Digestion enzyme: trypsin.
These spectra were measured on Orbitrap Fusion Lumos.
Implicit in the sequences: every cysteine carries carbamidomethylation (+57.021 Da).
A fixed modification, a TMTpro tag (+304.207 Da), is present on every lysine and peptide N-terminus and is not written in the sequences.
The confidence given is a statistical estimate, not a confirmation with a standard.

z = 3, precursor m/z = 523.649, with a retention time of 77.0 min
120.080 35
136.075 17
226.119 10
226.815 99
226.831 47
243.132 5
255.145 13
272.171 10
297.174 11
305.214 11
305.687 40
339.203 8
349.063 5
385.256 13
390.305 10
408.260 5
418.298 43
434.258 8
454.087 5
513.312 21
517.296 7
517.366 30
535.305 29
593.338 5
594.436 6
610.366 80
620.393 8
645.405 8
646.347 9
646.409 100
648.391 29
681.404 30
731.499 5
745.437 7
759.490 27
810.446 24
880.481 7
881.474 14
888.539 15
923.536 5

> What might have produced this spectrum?
1. IVELEAPQLPR [99%]

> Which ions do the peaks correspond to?
y2 272.17
y3 385.26
y4 513.31
y5 610.37
y5 2+ 305.69
y6 681.40
y7 810.45
y8 923.54
b1 418.30
b2 517.37
b3 646.41
b4 759.49
b5 888.54
y2-NH3 255.15
y5-NH3 593.34
y5-NH3 2+ 297.17
a1 390.31
a4 731.50
internal-PQ 226.12
internal-EL 243.13
internal-PQL 339.20
tag ion 305.21